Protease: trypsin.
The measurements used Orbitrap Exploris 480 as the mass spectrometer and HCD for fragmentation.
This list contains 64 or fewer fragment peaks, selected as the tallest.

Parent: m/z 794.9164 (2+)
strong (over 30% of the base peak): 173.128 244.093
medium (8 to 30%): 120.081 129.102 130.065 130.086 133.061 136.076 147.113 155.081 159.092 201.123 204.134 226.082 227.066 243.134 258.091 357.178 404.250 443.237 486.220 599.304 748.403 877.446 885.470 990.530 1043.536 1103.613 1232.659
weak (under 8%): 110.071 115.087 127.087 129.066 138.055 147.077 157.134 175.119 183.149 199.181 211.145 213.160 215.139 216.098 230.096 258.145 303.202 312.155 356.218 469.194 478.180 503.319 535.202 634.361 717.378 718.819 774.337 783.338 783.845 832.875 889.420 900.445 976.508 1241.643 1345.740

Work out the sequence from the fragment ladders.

Converting the precursor at m/z 794.9164 (2+) to neutral mass gives 1587.818 Da.

In the y series, reading runs from the C-terminus and begins at water plus a proton (19.018):
y1 147.113: +128.095 = K
y2 204.134: +57.021 = G
y3 303.202: +99.068 = V
y4 404.250: +101.048 = T
y5 503.319: +99.069 = V
y6 634.361: +131.042 = M
y7 748.403: +114.042 = N
y8 877.446: +129.043 = E
y9 990.530: +113.084 = L/I
y10 1103.613: +113.083 = L/I
y11 1232.659: +129.046 = E
y12 1345.740: +113.081 = L/I
From the last y ion to the whole peptide (MH+): 243.09 = perhaps D + Q, or E + N, or G + W (order unknown)

b ions in order from the N-terminus, measured from a proton (1.007):
b2 244.093: +243.086 = perhaps D + Q, or E + N, or G + W (order unknown)
b3 357.178: +113.085 = L/I
b4 486.220: +129.042 = E
b5 599.304: +113.084 = L/I

What the steps support is (243.086 Da)LELLENMVTVGK; they leave the rest open. Mass does not tell L from I, so L stands for either.

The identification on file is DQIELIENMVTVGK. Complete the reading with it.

The gap of 243.086 is DQ, calculated 243.086.
Its calculated mass is 1587.818 Da, and the precursor gives 1587.818.

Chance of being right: 99%
Labelled peaks: y1-H2O 129.102 | y1-NH3 130.086 | y1 147.113 | internal VT-CO 173.128 | internal VT 201.123 | y2 204.134 | internal IE-CO 215.139 | a2 216.098 | b2-H2O 226.082 | b2-NH3 227.066 | internal IE 243.134 | b2 244.093 | internal TVG 258.145 | y3 303.202 | internal IEL 356.218 | b3 357.178 | y4 404.250 | b4-NH3 469.194 | b4 486.220 | y5 503.319 | b5 599.304 | y6 634.361 | y7 748.403 | y8 877.446 | y9 990.530 | y10 1103.613 | y11 1232.659 | y12 1345.740